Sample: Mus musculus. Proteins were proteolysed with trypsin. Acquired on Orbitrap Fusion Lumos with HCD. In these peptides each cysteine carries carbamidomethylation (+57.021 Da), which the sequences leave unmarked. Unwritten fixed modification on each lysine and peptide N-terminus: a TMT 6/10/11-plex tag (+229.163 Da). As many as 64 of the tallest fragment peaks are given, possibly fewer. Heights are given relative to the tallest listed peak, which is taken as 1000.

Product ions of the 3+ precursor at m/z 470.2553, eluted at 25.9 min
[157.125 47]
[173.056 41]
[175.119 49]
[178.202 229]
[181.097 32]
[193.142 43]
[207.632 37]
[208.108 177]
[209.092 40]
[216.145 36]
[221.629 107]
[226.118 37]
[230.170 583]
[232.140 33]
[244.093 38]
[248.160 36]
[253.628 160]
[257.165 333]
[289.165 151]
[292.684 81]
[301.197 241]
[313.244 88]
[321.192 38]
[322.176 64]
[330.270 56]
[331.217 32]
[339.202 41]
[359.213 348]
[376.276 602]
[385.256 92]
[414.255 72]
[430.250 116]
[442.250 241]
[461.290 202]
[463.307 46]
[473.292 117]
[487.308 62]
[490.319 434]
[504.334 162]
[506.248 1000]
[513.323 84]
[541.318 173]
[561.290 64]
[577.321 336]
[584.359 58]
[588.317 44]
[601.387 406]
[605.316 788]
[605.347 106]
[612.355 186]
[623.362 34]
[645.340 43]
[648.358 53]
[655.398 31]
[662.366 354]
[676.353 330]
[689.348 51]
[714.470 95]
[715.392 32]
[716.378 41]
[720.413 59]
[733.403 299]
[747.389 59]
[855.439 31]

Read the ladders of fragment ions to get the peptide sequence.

The precursor, m/z 470.2553 with charge state 3+, has neutral mass 1407.744 Da.

The y ions, taken from the C-terminus, build up from water plus a proton (19.018):
y1 376.276: +357.258 = K(+229.16)
y2 490.319: +114.043 = N
y3 605.347: +115.028 = D
y4 662.366: +57.019 = G
y5 733.403: +71.037 = A
How far from the last y ion to MH+? 675.35 = residues not identified by this step

The b ladder begins at 1.007 (a proton) and is read from the N-terminus:
b1 359.213: +358.206 = E with the terminal +229.16
b2 506.248: +147.035 = M(+15.99)
b3 605.316: +99.068 = V
b4 676.353: +71.037 = A
b5 747.389: +71.036 = A

EM[Oxidation]VAAGDNK, calculated mass 1407.743 Da, is the peptide that was matched.

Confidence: near certain
What each peak is: y1 +K 376.276; y2 +N 490.319; y3 +D 605.347; y4 +G 662.366; y5 +A 733.403; b1 +E 359.213; b2 +M[Oxidation] 506.248; b3 +V 605.316; b4 +A 676.353; b5 +A 747.389; y2-NH3 473.292; y3-NH3 588.317; y4-NH3 645.340; y5-H2O 715.392; y5-NH3 716.378; b2-CH4SO 442.250; b3-CH4SO 541.318; b4-CH4SO 612.355; b7-CH4SO 855.439; a1 331.217; a3 577.321; a4 648.358; int(GD) 173.056; int(AGD) 244.093; tag ion 230.170